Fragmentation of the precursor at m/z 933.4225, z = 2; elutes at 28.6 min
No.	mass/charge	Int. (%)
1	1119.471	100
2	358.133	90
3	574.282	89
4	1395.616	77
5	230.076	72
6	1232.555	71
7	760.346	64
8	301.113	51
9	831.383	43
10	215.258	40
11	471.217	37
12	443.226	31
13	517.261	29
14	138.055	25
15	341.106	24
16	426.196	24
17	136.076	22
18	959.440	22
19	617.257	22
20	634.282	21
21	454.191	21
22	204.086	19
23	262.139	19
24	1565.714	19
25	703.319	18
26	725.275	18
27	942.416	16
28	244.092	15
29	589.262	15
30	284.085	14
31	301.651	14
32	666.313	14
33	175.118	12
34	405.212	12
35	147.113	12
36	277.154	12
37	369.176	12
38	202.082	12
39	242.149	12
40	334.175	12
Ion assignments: y1 +K at 147.113, y2 +D at 262.139, y5 +PSA at 517.261, y6 +G at 574.282, y7 +E at 703.319, y8 +G at 760.346, y9 +A at 831.383, y10 +Q at 959.440, y11 +C(+57.02) at 1119.471, y12 +I at 1232.555, y13 +Y at 1395.616, y15 +GL at 1565.714, b2 +ND at 230.076, b3 +A at 301.113, b4 +G at 358.133, b5 +L at 471.217, b6 +Y at 634.282, y10-NH3 at 942.416, b3-NH3 at 284.085, b4-NH3 at 341.106, b5-NH3 at 454.191, b6-NH3 at 617.257, a2 at 202.082, a5 at 443.226, internal AGL at 242.149, internal DAG at 244.092, internal LY at 277.154, internal GLY at 334.175, internal AGLY at 405.212, Imm-Y at 136.076
ID: NDAGLYIC(+57.02)QAGEGPSADK, high
Chemical formula: C77H120N22O30S | Monoisotopic mass: 1864.8261 Da | Cleavages seen: 14 of 17 | Protein: Polymeric immunoglobulin receptor (Pigr, O70570) | Protein positions: 213-230 | Specificity: one end was not made by the enzyme

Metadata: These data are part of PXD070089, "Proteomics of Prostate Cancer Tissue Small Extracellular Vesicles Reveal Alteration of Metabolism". The sample is from Mus musculus. Recorded for this sample: material: prostate tissue small extracellular vesicles; extract: ultracentrifugation with iodixanol density cushion. Enzyme used for proteolysis: trypsin. Acquired on Q Exactive HF with HCD.